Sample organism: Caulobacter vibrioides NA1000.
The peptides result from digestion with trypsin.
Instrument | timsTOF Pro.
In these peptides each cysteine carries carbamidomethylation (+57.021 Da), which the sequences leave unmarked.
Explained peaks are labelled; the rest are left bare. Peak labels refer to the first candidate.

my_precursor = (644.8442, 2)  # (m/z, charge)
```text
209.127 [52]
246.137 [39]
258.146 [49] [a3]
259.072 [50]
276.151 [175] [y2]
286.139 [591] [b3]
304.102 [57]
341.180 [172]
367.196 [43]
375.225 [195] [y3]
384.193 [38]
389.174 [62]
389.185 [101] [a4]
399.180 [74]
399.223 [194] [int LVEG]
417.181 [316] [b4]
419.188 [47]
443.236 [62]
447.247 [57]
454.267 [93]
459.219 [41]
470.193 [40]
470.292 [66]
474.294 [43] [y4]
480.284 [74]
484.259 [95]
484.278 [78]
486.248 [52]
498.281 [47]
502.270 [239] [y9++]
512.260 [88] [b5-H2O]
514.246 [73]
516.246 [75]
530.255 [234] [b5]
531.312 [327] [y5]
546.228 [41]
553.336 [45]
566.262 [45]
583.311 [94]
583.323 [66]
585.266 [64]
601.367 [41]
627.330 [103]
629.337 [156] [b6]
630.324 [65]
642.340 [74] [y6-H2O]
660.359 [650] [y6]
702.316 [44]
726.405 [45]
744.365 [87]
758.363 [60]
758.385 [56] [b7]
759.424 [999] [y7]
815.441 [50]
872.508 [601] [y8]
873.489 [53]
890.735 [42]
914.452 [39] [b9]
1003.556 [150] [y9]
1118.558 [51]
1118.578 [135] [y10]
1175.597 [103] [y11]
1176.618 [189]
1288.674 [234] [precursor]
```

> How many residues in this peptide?
12 residues in total.

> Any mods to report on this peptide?
Modifications to report: none.

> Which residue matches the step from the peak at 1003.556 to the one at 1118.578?
Difference 115.022, in line with aspartate (D) (residue mass 115.027).

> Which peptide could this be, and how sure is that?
{"LGDMLVEGVVEK": "99%"}

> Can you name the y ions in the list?
y2, y3, y4, y5, y6, y7, y8, y9, y10 and y11.

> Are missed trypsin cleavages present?
Missed cleavages: none.

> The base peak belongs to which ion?
Ion y7 is the peak at m/z 759.424: the last 7 residues (VEGVVEK), charge 1+.